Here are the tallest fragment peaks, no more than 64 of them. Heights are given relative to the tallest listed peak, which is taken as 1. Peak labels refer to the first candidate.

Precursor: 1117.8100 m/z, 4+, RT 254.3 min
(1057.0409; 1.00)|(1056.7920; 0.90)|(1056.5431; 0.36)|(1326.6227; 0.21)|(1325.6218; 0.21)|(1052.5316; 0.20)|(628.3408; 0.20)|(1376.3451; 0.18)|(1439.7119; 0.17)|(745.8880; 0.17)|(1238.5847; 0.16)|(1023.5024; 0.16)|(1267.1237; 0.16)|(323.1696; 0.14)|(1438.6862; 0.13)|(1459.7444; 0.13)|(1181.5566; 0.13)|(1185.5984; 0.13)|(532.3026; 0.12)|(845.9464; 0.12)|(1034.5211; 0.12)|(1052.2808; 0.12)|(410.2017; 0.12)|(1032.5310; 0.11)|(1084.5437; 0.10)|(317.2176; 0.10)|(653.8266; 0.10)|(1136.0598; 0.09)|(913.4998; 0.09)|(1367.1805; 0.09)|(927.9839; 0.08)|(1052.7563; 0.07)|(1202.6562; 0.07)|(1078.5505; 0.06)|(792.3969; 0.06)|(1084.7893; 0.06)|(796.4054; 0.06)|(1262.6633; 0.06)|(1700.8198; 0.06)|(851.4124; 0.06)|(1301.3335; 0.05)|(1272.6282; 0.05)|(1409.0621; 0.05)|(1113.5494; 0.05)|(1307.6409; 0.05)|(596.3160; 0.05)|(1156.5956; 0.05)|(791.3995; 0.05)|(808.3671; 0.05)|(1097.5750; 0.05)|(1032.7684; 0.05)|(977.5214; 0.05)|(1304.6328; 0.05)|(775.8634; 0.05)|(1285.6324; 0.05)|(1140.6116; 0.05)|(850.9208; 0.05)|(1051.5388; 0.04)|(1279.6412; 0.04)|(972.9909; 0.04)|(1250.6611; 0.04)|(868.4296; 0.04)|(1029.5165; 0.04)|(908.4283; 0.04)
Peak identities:
- 317.2176: y(3) +LGK
- 532.3026: y(6) +GSA
- 1023.5024: y(10)
- 1285.6324: y(12) +YV
- 1700.8198: y(16)
- 850.9208: y(16)++
- 908.4283: y(17)++ +D
- 1078.5505: y(20)++ +VLK
- 1136.0598: y(21)++ +D
- 1185.5984: y(22)++ +V
- 1267.1237: y(23)++ +Y
- 1367.1805: y(25)++ +TV
- 1056.5431: y(38)++++
- 775.8634: b(13)++
- 1262.6633: b(22)++
- 791.3995: y(8)-NH3
- 1307.6409: y(24)-H2O++
- 792.3969: y(8)-NH3 13C
- 1056.7920: y(38)++++ 13C
- 1057.0409: y(38)++++ 13C2
Top hit: DEPPQSPWDRVKDLATVYVDVLKDSGRDYVSQFEGSALGK picked at isotope +1 - probable
Modifications: none; Elemental formula: C198H304N52O66; Theoretical neutral mass: 4466.2030 Da; Bond coverage: 14 of 39; Source protein: Apolipoprotein A-I (APOA1, P02647); Residues: 25-64; Protein's organism: Homo sapiens; Precursor neutral mass: 4467.211 Da (M+1 peak)

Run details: The sample under study is from Homo sapiens. Experimental condition: material: colon mucosa biopsy (sigmoid); clinical group: ulcerative colitis (non-inflamed tissue); method: nanoLC C18, Q Exactive Plus, positive DDA, label-free. The technique used to fragment the peptides was HCD.